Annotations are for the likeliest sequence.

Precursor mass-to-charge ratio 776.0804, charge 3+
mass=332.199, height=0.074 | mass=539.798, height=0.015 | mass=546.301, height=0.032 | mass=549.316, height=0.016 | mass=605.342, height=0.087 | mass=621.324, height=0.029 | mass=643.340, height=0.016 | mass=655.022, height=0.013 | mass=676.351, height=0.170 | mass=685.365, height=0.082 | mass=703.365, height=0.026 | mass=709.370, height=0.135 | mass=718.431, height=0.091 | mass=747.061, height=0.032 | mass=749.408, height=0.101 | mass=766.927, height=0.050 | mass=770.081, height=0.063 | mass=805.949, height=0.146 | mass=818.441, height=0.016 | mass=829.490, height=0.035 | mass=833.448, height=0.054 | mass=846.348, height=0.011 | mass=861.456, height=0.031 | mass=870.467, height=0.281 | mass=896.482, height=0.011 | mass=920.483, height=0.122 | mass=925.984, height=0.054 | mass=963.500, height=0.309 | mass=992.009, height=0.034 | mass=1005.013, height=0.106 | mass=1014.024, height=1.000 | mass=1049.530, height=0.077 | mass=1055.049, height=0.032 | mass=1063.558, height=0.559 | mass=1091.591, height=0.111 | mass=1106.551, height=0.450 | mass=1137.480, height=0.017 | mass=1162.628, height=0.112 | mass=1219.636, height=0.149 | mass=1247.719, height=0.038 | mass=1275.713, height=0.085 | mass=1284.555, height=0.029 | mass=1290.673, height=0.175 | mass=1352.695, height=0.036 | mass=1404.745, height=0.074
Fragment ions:
y4	549.32
y8^2	539.80
y9^2 +Y	621.32
y10^2 +Q	685.37
y11^2 +K	749.41
y12^2 +L	805.95
y13^2 +E	870.47
y14^2 +E(+57.02)	963.50
y15^2 +T	1014.02
y16^2 +V	1063.56
y16^3	709.37
y10-17	1352.70
y10-18^2	676.35
y13-18^2	861.46
y15-18^2	1005.01
y16-17^2	1055.05
prec-18^3	770.08
Peptide call: SLVTE(+57.02)ELKQYFRPEFLNR, 75% / other, 25%

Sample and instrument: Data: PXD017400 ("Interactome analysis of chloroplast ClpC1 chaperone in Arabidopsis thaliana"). Sample from Arabidopsis thaliana. In vivo substrate trapping of the chloroplast chaperone CLPC1 in Arabidopsis thaliana. Rosette leaf extracts from plants expressing STREPII-tagged CLPC1 wild type or a Walker B trap mutant were affinity purified and analysed by gel-slice LC-MS/MS to find enriched interactors. Protein cleavage by trypsin. Spectra were acquired on Q Exactive.